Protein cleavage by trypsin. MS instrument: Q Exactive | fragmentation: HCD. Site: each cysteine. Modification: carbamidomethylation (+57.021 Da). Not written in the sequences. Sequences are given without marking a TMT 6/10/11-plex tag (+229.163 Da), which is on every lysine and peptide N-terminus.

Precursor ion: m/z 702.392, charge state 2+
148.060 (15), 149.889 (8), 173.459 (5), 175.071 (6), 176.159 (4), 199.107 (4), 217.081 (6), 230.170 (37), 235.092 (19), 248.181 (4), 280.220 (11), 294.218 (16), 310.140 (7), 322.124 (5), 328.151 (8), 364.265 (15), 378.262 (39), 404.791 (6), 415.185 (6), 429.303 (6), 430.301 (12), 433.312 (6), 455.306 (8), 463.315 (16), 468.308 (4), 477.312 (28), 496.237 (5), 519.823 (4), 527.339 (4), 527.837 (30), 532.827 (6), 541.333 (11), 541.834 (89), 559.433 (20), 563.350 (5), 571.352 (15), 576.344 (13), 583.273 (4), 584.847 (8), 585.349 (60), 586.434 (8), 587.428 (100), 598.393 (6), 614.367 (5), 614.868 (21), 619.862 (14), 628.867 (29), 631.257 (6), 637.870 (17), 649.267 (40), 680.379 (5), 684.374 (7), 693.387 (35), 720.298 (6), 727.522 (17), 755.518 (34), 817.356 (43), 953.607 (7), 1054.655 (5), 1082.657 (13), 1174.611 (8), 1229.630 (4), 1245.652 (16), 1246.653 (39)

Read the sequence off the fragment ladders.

The 2+ precursor at m/z 702.392 corresponds to a neutral mass of 1402.769 Da.

y ions, from the C-terminus, starting at water plus a proton (19.018):
y1 148.060: +129.042 = E
y2 235.092: +87.032 = S
y3 322.124: +87.032 = S
y ion 649.267: +327.143 = an unresolved gap
y ion 720.298: +71.031 = A
y ion 817.356: +97.058 = P
Gap between the last y ion and the whole peptide (MH+): 586.42 = K(+229.16) with the terminal +229.16

b series from the N-terminal end, starting value H+ (1.007):
b1 587.428: +586.421 = K(+229.16) with the terminal +229.16
b3 755.518: +168.090 = a gap that fits A + P (order open)
b ion 1082.657: +327.139 = an unresolved gap
Last b -> MH+ - H2O (whole peptide): 303.11 = an unresolved gap

Result: KPA<gap 327.139>SSE, incomplete where a mass is shown.

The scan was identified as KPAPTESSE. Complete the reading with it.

The gap of 327.139 is PTE, calculated 327.143.
Total: 1402.771 Da calculated, 1402.769 Da from the precursor.

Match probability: 99%
Peak identities:
ion	m/z
y1+	148.060
y2+	235.092
y3+	322.124
y6+	649.267
y7+	720.298
y8+	817.356
b1+	587.428
b3+	755.518
b5++	477.312
b6+	1082.657
b6++	541.834
b7++	585.349
b8++	628.867
y2-H2O+	217.081
y6-H2O+	631.257
b5-H2O++	468.308
b6-H2O++	532.827
b7-H2O++	576.344
b8-H2O++	619.862
a1+	559.433
a3+	727.522
parent-H2O++	693.387
int. SS	175.071
int. PT	199.107
int. PTE-H2O	310.140
int. PTE	328.151
int. PTES	415.185
int. PAPTE	496.237
int. PAPTES	583.273
intact tag	230.170